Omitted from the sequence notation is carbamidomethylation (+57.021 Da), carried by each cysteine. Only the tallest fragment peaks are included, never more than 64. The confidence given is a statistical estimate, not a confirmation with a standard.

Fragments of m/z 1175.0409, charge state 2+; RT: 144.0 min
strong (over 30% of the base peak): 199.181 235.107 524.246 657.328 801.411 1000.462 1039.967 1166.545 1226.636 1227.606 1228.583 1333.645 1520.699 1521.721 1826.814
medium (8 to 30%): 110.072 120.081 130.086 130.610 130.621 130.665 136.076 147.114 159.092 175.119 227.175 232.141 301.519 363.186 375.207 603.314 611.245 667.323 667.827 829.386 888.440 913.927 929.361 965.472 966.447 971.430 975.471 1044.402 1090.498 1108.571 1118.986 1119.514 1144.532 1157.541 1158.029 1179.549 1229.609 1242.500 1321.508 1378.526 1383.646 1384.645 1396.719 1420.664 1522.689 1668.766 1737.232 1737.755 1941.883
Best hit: IGTHDGTFHCDEALACYLLR
P(correct): 90%
PTMs: only the fixed ones
Monoisotopic mass: 2348.0678 Da
Matched intensity: 14%
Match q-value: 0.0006
Species: Gallus gallus
Precursor neutral mass: 2348.067 Da
Peak labels: y1 (175.119) | y9 (1108.571) | y11 (1383.646) | y12 (1520.699) | b5 (524.246) | b8 (829.386) | b9 (966.447) | imm. H (110.072) | imm. F (120.081) | imm. Y (136.076) | y11 iso1 (1384.645)

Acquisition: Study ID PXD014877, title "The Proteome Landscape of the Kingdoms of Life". Experimental condition: organism: Gallus gallus; fraction: high-pH fraction 7. Digest: trypsin. The measurements used Q Exactive as the mass spectrometer and HCD for fragmentation.